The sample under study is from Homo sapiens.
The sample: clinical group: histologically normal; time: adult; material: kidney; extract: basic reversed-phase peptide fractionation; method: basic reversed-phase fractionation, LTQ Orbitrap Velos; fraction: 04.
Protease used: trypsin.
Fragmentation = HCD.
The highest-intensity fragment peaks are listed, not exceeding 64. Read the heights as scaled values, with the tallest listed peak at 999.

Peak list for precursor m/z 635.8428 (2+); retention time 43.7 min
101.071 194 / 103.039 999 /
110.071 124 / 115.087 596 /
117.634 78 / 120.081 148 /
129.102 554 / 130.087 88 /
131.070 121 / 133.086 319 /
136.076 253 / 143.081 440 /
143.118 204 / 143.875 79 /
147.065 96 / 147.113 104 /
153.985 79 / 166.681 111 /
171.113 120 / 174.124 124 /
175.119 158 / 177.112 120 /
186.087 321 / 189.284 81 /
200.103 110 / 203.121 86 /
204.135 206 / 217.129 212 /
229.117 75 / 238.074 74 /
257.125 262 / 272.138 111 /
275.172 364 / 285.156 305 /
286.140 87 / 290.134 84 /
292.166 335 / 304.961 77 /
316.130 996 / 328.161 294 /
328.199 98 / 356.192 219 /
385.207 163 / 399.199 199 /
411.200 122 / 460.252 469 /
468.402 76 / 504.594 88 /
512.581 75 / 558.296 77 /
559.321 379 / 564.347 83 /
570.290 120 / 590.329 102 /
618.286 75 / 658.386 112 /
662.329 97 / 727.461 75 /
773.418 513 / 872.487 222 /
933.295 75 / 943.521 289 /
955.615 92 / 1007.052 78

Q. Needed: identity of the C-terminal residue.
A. Residue: lysine (K).

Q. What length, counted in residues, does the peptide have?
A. Length: 13 residues.

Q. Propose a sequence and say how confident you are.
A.
1) (+43.01)-VGQAVDVVGQAGK | 99%

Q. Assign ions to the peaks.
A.
101.071,imm. Q
115.087,a1+
129.102,y1-H2O+
130.087,y1-NH3+
143.081,b1+
147.113,y1+
200.103,b2+
204.135,y2+
257.125,internal GQA
275.172,y3+
285.156,internal VGQ
286.140,internal AVD
328.161,b3+
356.192,internal GQAV
385.207,internal AVDV
399.199,b4+
460.252,y5+
559.321,y6+
658.386,y7+
773.418,y8+
872.487,y9+
943.521,y10+

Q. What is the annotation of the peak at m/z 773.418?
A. For m/z 773.418, the assignment is y8+: the last 8 residues (DVVGQAGK), charge 1+.